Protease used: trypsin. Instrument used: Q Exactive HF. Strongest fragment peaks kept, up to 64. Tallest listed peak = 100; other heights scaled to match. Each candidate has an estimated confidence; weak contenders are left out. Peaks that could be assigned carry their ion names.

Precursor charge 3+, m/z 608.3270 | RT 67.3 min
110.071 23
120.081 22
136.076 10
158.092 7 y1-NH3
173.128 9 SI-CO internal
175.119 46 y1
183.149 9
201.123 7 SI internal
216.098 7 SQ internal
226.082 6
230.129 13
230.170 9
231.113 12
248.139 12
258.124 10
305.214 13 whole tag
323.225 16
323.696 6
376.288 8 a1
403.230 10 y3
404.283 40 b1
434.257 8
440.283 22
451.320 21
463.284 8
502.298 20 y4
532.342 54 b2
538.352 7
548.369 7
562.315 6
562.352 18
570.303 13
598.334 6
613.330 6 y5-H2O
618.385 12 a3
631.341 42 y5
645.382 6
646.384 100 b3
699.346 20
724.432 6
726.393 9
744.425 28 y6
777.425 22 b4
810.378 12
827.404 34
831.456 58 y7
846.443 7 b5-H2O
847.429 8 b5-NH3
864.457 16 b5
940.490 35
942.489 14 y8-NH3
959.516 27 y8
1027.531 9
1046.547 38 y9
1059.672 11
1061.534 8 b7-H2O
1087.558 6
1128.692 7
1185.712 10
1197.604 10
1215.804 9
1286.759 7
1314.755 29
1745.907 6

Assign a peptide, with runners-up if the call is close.
[+304.2071]-VQNMSQSIEVLDR (99%)

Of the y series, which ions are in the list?
y1, y3, y4, y5, y6, y7, y8 and y9.

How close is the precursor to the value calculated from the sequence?
Calc. m/z 608.3266, error +0.7 ppm.

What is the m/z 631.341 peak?
That peak, m/z 631.341, is y5: the last 5 residues (EVLDR), charge 1+.

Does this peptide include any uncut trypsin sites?
Zero missed sites.